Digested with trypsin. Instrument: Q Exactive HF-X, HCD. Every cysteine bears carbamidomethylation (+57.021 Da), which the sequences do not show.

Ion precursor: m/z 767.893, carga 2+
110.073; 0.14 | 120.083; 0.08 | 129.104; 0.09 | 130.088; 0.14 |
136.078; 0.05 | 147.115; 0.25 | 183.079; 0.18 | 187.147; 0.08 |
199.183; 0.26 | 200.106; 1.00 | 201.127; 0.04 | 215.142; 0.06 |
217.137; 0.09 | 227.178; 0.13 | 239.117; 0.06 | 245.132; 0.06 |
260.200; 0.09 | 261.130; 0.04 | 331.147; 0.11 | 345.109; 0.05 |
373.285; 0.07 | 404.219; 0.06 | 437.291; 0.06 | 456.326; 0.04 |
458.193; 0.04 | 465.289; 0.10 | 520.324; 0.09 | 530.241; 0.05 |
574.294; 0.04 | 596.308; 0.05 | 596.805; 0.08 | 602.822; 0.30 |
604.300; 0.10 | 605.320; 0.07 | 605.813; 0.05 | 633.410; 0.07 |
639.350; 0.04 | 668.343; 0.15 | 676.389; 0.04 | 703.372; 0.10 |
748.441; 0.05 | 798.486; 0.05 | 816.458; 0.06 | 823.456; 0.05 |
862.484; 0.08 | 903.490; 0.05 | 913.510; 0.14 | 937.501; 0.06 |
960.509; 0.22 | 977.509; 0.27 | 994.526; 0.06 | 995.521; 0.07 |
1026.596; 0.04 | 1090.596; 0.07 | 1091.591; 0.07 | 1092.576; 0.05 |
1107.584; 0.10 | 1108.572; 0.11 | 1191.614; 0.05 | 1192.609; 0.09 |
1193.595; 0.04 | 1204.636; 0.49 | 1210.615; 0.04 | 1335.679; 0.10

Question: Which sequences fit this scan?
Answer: AQMPFGSIVAEAGEK
Probability correct: 0.99

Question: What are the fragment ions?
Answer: 120.083 immonium F, 129.104 y1-H2O, 130.088 y1-NH3, 147.115 y1, 183.079 b2-NH3, 200.106 b2, 201.127 SI internal, 217.137 PF-CO internal, 245.132 PF internal, 331.147 b3, 404.219 y4, 602.822 y12++, 604.300 y6, 668.343 y13++, 703.372 y7, 816.458 y8, 903.490 y9, 960.509 y10, 1107.584 y11, 1204.636 y12, 1335.679 y13
Probably co-isolated: IITHPNFNGNTLDNDIM[+15.9949]LIK (3+), giving 227.178 b2, 260.200 y2, 373.285 y3, 465.289 b4, 520.324 y4, 633.410 y5, 676.389 b6, 748.441 y6, 823.456 b7, 862.484 y7, 937.501 b8, 977.509 y8, 994.526 b9, 1090.596 y9, 1108.572 b10